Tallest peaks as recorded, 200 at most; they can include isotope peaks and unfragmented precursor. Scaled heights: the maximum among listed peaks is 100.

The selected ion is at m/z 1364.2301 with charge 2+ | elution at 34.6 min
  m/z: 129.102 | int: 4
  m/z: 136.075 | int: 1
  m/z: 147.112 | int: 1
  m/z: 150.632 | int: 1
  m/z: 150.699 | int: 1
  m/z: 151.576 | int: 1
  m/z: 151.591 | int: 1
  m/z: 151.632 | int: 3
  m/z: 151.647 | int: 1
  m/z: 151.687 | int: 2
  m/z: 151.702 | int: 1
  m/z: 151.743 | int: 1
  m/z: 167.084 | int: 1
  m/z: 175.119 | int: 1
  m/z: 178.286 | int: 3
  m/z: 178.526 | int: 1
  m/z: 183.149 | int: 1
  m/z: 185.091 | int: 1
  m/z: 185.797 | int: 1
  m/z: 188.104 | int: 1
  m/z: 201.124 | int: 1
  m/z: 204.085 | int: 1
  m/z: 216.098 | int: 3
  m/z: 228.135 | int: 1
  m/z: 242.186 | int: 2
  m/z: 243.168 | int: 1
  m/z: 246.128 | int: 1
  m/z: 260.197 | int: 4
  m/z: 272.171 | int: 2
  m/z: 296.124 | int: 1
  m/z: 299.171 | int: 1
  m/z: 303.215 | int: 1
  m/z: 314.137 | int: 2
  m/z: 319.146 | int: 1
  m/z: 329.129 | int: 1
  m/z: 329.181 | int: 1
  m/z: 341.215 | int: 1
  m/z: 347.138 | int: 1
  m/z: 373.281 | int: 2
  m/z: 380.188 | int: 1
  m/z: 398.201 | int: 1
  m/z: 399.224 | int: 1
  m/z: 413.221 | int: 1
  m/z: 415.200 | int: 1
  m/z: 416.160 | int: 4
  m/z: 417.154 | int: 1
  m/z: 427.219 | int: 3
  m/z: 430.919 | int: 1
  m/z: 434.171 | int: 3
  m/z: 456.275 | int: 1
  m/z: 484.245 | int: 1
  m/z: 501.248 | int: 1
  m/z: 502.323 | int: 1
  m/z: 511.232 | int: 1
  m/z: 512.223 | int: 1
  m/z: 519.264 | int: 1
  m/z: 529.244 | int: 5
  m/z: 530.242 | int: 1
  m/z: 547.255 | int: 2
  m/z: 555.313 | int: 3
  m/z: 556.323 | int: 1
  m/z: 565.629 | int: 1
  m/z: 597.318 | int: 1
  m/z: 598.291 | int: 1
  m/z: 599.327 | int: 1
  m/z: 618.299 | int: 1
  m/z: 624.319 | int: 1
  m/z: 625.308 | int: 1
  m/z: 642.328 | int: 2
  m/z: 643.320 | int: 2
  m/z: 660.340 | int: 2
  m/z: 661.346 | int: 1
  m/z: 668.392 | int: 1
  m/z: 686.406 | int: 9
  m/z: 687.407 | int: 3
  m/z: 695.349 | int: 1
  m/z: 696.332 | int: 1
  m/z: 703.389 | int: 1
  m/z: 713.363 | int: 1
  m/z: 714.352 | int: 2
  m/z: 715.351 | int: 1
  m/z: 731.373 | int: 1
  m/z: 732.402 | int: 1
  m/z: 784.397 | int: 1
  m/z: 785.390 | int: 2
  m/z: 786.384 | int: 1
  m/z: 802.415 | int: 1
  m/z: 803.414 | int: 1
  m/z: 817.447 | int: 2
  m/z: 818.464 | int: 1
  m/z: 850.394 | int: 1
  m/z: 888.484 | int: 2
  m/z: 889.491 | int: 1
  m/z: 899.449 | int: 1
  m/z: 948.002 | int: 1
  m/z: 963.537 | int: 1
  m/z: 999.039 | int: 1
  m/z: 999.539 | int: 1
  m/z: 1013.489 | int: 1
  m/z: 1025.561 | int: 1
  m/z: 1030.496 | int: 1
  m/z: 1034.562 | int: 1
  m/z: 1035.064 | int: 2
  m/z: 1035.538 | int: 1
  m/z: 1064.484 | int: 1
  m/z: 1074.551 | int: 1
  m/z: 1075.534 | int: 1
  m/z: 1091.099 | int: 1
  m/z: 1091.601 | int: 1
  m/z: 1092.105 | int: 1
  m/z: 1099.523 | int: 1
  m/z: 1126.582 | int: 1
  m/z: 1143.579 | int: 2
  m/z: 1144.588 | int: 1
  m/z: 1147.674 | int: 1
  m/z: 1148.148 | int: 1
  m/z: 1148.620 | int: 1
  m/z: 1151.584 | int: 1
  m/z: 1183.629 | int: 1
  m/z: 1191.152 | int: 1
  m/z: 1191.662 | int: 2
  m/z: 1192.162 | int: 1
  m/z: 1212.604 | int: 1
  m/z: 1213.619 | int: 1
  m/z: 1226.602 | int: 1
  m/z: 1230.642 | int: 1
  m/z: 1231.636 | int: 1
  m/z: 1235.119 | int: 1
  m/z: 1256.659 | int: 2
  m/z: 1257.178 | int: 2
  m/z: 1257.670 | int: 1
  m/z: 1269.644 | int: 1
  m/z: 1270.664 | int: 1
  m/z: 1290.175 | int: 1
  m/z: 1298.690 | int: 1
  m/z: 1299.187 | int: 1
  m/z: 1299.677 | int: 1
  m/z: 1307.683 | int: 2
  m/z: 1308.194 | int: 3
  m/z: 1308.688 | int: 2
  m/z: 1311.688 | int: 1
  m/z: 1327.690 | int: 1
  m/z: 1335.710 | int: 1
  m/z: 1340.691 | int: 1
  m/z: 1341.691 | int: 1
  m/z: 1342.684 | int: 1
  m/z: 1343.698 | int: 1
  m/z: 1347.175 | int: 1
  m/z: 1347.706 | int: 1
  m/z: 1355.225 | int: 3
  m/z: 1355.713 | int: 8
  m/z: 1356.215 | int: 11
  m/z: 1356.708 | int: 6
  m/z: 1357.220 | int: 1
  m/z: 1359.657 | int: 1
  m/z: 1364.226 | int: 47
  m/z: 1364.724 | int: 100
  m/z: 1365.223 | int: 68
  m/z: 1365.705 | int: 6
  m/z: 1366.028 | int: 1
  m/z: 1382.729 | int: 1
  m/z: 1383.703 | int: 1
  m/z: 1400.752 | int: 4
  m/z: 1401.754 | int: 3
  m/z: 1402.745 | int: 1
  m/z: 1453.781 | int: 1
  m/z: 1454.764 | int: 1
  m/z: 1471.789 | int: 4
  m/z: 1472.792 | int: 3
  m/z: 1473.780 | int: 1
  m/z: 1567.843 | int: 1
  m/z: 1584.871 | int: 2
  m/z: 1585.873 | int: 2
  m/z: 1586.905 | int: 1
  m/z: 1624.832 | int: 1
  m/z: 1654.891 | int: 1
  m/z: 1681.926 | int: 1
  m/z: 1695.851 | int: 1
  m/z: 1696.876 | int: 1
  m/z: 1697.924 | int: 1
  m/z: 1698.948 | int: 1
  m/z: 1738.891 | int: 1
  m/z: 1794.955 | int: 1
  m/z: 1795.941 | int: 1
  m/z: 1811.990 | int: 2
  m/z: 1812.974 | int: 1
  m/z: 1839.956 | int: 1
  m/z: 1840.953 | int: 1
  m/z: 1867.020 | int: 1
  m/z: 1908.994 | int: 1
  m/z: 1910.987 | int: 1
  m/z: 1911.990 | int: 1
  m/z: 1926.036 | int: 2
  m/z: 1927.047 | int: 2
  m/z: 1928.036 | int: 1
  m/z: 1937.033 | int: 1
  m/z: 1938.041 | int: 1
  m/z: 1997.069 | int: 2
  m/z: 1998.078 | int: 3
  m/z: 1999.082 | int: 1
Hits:
1. NTMSLLAANNLLAGLRGEAMPSELKL (99%)
Mods: none
Formula: C117H203N33O37S2
Calculated mass: 2726.4459 Da
Explained intensity: 80%
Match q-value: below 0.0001
Organism: Mus musculus
Measured neutral mass: 2726.446 Da
Order taken from the database: N1-T2, G14-L15, G17-E18, P21-S22
Annotated peaks: precursor^2 iso1 at 1364.724 | precursor^2 iso2 at 1365.223 | precursor^2 at 1364.226 | precursor-NH3^2 iso1 at 1356.215 | y(6) at 686.406 | precursor-NH3^2 at 1355.713 | precursor-NH3^2 iso2 at 1356.708 | b(5)-H2O at 529.244 | y(2) at 260.197 | b(4)-H2O at 416.160 | y(13) at 1400.752 | y(14) at 1471.789 | internal PSEL at 427.219 | internal PSELK at 555.313 | b(4) at 434.171 | y(14) iso1 at 1472.792 | y(6) iso1 at 687.407 | y(13) iso1 at 1401.754 | precursor-H2O^2 at 1355.225 | y(19) iso1 at 1998.078 | b(2) at 216.098 | b(7)-NH3 at 714.352 | b(6) at 660.340 | y(15) at 1584.871 | y(18) at 1926.036 | y(3) at 373.281 | y(18) iso1 at 1927.047 | y(20)^2 iso1 at 1035.064 | b(12) at 1256.659 | y(17) at 1811.990 | y(15) iso1 at 1585.873 | y(19) at 1997.069 | b(6)-NH3 at 643.320 | b(6)-H2O at 642.328 | b(11) at 1143.579 | b(5) at 547.255 | y(8) at 888.484 | y(7) at 817.447 | b(8)-NH3 at 785.390 | y(23)^2 iso1 at 1191.662 | y(2)-H2O at 242.186 | y(20)^2 at 1034.562 | y(21)^2 at 1091.099 | b(19) at 1910.987 | y(11) at 1230.642 | b(7) at 731.373 | b(7)-H2O at 713.363 | b(12) iso1 at 1257.670 | y(23)^2 at 1191.152 | b(3) at 347.138 | b(18) iso1 at 1840.953 | y(10) at 1074.551 | b(11) iso1 at 1144.588 | y(19) iso2 at 1999.082 | b(25)^2 iso1 at 1299.187 | y(16) at 1697.924 | b(6) iso1 at 661.346 | y(19)^2 iso1 at 999.539 | y(14)-H2O at 1453.781 | b(8) at 802.415 | y(11) iso1 at 1231.636 | b(18) at 1839.956 | b(13) at 1327.690 | y(17)-NH3 at 1794.955 | y(19)^2 at 999.039 | y(13)-NH3 at 1383.703 | b(25)^2 at 1298.690 | b(8)-H2O at 784.397 | b(19) iso1 at 1911.990 | b(7)-NH3 iso1 at 715.351 | y(8) iso1 at 889.491 | y(21)^2 iso2 at 1092.105 | y(13)-H2O at 1382.729 | internal PS at 185.091 | b(8) iso1 at 803.414 | y(15)-NH3 at 1567.843 | y(21)^2 iso1 at 1091.601 | y(4) at 502.323 | precursor-NH3^2 iso3 at 1357.220 | b(10) at 1030.496 | y(18)-NH3 at 1908.994 | y(18) iso2 at 1928.036 | y(23)^2 iso2 at 1192.162 | a(3) at 319.146 | b(3)-H2O at 329.129 | y(18)^2 at 963.537 | internal NLL at 341.215 | y(14)-NH3 at 1454.764 | a(2) at 188.104 | internal SL at 201.124 | y(20)-H2O^2 at 1025.561 | y(6)-H2O at 668.392 | b(16)-H2O^2 at 818.464 | b(25)-NH3^2 at 1290.175 | internal NL at 228.135 | y(2)-NH3 at 243.168

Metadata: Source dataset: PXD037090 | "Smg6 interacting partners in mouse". The sample comes from Mus musculus. Conditions of this sample: material: chromatoid body from testis; genotype: Smg6 germ-cell conditional knockout (Ngn3-Cre); extract: DDX4 immunoprecipitation (chromatoid body isolation). Digestion: trypsin. The instrument was LTQ Orbitrap Elite, and the fragmentation method was HCD.